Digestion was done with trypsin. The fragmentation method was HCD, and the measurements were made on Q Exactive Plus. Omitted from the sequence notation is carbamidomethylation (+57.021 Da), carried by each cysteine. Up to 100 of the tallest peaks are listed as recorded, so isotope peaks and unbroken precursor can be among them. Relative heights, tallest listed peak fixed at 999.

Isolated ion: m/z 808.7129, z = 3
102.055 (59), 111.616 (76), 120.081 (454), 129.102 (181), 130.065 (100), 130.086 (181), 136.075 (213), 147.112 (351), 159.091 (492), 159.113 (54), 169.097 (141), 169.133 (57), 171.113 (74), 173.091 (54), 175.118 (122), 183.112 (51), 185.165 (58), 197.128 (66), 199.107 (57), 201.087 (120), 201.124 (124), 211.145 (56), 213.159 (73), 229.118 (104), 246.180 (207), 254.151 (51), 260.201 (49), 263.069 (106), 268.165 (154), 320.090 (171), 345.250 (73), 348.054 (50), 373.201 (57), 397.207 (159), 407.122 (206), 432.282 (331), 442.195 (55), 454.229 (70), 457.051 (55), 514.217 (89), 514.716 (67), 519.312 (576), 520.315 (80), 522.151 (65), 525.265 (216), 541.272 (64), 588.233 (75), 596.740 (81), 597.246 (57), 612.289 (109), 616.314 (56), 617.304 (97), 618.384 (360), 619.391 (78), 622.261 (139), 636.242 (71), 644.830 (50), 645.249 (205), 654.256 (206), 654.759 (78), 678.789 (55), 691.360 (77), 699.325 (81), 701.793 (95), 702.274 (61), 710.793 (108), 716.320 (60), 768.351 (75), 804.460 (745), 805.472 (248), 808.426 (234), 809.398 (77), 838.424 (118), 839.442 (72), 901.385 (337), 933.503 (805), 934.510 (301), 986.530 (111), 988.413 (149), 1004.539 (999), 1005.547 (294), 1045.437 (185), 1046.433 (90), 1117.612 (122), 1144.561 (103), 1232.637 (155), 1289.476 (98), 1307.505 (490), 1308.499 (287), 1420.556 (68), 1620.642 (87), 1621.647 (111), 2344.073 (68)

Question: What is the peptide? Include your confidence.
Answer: APVEQSSSDSGM(+15.99)DLAEWVSSVVK
Conf.: 0.95

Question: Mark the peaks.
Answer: 102.055 [Imm-E], 129.102 [y1-18], 130.086 [y1-17], 147.112 [y1], 159.091 [Imm-W], 169.097 [b2], 169.133 [internal PV-28], 173.091 [internal AE-28], 197.128 [internal PV], 201.087 [internal AE], 201.124 [internal VE-28], 229.118 [internal VE], 246.180 [y2], 263.069 [internal M(+15.99)D], 268.165 [b3], 320.090 [internal GM(+15.99)D], 345.250 [y3], 397.207 [b4], 407.122 [internal DSGM(+15.99)], 432.282 [y4], 454.229 [internal PVEQ], 519.312 [y5], 520.315 [y5 isotope], 525.265 [b5], 612.289 [b6], 618.384 [y6], 619.391 [y6 isotope], 699.325 [b7], 768.351 [b8-18], 804.460 [y7], 901.385 [b9], 933.503 [y8], 934.510 [y8 isotope], 986.530 [y9-18], 988.413 [b10], 1004.539 [y9], 1005.547 [y9 isotope], 1045.437 [b11], 1046.433 [b11 isotope], 1117.612 [y10], 1232.637 [y11], 1289.476 [b13-18], 1307.505 [b13], 1308.499 [b13 isotope], 1620.642 [b16], 1621.647 [b16 isotope]